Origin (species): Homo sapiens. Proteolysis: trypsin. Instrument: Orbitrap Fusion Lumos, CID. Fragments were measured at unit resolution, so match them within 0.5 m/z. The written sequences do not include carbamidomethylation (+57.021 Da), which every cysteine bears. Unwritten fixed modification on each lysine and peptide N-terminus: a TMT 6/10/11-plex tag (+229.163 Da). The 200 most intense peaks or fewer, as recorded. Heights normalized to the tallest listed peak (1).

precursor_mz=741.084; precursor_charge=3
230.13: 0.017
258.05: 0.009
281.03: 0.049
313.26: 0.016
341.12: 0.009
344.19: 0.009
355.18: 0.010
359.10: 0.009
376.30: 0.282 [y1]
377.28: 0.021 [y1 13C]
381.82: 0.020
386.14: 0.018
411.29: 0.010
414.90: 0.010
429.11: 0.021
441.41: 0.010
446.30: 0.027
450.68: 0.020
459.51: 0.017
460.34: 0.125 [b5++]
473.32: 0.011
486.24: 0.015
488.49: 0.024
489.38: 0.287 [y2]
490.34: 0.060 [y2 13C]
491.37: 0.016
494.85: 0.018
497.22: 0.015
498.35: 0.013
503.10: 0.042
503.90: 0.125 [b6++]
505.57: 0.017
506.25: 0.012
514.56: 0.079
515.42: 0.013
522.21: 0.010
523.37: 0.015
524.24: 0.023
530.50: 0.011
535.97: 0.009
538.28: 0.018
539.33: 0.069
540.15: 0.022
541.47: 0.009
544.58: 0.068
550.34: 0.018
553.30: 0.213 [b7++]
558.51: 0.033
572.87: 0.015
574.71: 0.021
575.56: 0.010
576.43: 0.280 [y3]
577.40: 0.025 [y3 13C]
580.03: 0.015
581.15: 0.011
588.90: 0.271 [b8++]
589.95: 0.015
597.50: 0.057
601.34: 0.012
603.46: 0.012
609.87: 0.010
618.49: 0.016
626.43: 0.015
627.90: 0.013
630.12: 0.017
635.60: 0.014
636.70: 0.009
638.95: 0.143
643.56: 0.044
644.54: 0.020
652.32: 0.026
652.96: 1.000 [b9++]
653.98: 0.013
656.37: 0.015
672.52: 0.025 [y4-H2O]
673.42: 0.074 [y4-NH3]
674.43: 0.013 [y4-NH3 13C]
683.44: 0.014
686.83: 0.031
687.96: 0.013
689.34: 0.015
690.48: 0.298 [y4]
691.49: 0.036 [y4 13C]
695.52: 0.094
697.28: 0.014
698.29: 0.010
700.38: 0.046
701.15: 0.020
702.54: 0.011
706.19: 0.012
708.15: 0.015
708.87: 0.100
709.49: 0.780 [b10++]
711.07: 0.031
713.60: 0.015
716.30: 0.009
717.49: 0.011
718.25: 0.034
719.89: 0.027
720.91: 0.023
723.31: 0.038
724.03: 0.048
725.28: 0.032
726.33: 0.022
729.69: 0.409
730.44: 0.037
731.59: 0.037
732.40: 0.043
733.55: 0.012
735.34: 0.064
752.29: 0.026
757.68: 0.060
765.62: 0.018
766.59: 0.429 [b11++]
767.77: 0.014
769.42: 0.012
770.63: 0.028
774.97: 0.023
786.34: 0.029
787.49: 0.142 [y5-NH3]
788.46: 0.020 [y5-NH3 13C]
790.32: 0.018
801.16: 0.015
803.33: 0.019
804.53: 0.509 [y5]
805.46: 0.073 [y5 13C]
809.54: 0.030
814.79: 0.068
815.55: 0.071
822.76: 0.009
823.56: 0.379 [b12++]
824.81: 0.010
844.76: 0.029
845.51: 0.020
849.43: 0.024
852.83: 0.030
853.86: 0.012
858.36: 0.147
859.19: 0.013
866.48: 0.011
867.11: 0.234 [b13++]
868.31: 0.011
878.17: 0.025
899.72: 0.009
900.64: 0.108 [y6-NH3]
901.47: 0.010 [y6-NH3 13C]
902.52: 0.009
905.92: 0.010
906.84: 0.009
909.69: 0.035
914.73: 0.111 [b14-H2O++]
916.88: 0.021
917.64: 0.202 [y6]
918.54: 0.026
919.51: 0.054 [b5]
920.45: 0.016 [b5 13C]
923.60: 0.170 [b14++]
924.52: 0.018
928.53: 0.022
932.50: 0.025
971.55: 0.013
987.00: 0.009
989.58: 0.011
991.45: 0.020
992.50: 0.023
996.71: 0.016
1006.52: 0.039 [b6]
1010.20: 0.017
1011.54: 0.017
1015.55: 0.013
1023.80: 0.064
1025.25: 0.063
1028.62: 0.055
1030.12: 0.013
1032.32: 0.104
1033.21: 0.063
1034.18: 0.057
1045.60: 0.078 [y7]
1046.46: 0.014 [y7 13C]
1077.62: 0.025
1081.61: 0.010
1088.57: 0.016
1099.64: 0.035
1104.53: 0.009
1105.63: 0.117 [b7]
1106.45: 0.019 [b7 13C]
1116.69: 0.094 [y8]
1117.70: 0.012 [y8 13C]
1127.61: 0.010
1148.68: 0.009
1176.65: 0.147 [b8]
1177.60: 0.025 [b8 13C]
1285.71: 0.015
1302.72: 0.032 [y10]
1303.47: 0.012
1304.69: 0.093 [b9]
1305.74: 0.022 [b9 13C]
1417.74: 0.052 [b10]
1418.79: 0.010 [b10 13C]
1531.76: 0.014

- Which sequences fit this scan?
  REQFESVAQLNNSLK (prob. 99%)

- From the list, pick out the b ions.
  b5, b6, b7, b8, b9, b10, b11, b12, b13 and b14.

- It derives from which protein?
  Nesprin-2 (SYNE2, Q8WXH0), residues 1987 to 2001.

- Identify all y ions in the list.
  y1, y2, y3, y4, y5, y6, y7, y8 and y10.